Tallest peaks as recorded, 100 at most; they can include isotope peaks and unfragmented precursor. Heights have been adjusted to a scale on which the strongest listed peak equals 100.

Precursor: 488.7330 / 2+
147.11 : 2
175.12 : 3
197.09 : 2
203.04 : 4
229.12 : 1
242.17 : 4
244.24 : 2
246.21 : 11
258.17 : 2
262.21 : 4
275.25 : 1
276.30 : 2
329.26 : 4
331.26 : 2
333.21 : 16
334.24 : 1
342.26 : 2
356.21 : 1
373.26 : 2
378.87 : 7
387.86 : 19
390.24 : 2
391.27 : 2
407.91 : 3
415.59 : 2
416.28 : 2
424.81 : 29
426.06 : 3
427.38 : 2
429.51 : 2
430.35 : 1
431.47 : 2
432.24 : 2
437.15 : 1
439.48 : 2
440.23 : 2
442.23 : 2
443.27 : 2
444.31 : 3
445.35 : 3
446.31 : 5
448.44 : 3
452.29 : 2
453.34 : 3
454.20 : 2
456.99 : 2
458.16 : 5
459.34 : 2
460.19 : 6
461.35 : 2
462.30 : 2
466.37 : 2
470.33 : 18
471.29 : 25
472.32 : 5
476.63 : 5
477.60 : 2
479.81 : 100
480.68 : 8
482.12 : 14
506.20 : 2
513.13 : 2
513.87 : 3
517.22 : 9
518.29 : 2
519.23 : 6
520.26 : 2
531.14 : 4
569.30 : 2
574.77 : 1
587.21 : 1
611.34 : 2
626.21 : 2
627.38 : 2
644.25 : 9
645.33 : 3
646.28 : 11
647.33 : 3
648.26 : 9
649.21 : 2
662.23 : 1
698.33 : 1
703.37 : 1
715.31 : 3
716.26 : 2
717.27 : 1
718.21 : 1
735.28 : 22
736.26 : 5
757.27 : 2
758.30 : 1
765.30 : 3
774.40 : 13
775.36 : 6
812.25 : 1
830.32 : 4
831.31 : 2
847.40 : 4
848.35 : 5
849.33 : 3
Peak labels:
175.12: a2
203.04: b2
262.21: y2
331.26: b3
333.21: y3
387.86: y7^2
442.23: b4-H2O
446.31: y4
460.19: b4
461.35: b4 13C
479.81: precursor-H2O^2
513.13: b5-H2O
517.22: y5
518.29: y5 13C
531.14: b5
626.21: b6-H2O
644.25: b6
645.33: b6 13C
646.28: y6
647.33: y6 13C
715.31: b7
716.26: b7 13C
774.40: y7
775.36: y7 13C
830.32: b8
831.31: b8 13C
Possible sequences:
1. SDQEAIADK (confident)
Calculated mass: 975.4509 Da; Error: +0.6 ppm; Intensity explained: 45%; Bond coverage: 7 of 8; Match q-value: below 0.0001

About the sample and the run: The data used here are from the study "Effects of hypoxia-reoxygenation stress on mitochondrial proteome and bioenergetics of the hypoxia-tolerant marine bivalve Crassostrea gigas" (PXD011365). The sample derives from Magallana gigas. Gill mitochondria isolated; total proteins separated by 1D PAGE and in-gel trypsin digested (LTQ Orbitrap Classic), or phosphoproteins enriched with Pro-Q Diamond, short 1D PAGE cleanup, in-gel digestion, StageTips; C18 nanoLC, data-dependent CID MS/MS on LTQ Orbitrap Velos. Sample conditions: material: gill mitochondria; extract: phosphoprotein-enriched mitochondrial proteins. Enzyme used for proteolysis: trypsin. Fragments were measured at unit resolution, so match them within 0.5 m/z.